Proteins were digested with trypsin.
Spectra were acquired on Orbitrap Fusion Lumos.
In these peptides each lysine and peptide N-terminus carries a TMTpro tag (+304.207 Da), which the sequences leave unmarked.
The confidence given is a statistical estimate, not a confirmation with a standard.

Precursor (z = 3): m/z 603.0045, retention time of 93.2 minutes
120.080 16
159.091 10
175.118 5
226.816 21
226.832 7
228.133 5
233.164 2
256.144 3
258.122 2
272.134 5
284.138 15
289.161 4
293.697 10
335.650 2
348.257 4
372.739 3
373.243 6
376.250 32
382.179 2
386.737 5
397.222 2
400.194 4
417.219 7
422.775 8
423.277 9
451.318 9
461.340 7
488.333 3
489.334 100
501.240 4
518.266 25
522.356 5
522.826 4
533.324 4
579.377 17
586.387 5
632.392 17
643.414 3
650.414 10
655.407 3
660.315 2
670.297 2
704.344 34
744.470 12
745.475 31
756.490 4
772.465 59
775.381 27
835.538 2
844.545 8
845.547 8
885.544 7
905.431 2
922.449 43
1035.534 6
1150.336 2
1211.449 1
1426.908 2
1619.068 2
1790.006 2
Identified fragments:
ion	m/z
y1	175.12
y2	289.16
y3	417.22
y4	518.27
y5	704.34
y6	775.38
y7	922.45
y8	1035.53
b1	376.25
b2	489.33
b3	586.39
b4	772.47
b5	885.54
y2-NH3	272.13
y3-NH3	400.19
y4-NH3	501.24
y7-NH3	905.43
a1	348.26
a2	461.34
a4	744.47
internal PW-CO	256.14
internal AW	258.12
internal PW	284.14
internal IPW	397.22
imm. F	120.08
imm. W	159.09
Peptide candidates:
  AIPWIFAWTQNR [99%]
Mods: only the fixed ones
Precursor mass error: +0.8 ppm
Precursor neutral mass: 1805.992 Da
Order not fixed by the main ion series: none
Probable second peptide in the scan: IDVIVQALAGAK, 3+, precursor 602.72. Ions: y1 451.32, y2 522.36, b2 533.32, y3 579.38, b3 632.39, y4 650.41, b4 745.48, b5 844.55